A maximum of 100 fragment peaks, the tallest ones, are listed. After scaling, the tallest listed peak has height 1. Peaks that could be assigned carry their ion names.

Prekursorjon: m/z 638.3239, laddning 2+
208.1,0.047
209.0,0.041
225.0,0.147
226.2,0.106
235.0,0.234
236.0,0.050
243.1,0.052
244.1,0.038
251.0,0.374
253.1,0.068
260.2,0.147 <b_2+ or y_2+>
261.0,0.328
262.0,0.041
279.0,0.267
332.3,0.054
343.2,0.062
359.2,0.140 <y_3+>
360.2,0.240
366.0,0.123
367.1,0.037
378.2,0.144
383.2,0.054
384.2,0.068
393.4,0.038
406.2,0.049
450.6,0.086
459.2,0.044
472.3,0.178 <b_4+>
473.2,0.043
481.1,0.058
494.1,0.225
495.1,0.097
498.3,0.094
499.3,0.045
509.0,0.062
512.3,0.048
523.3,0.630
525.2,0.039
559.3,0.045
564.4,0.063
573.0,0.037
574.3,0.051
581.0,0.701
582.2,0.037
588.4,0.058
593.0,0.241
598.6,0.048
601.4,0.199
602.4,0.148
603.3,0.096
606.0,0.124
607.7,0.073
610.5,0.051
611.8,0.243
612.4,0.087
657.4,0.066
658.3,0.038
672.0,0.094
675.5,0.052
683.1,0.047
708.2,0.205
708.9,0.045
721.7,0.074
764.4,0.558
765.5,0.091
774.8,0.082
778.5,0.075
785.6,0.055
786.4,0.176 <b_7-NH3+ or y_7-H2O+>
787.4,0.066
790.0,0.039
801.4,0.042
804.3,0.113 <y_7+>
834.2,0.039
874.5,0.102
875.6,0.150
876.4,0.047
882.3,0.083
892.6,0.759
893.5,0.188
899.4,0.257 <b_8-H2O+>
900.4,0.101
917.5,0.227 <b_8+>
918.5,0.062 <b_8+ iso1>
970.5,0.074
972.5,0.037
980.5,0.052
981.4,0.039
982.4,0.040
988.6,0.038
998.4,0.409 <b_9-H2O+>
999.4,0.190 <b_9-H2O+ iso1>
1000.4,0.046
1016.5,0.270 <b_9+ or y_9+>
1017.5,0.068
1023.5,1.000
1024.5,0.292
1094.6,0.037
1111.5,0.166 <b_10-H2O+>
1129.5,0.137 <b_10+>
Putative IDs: {"MQPDMSLNVIK": "near certain"}
Mods: none; Theoretical neutral mass: 1274.6363 Da; Precursor error: -2.4 ppm; Explained intensity: 18%; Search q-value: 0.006; Neutral mass: 1274.633 Da

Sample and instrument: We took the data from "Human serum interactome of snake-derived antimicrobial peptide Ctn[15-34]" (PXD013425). Sample from Homo sapiens. Peptides were produced with trypsin as the protease. Instrument and fragmentation method: LTQ Orbitrap Velos, CID. MS2 resolution: low (0.5 m/z tolerance).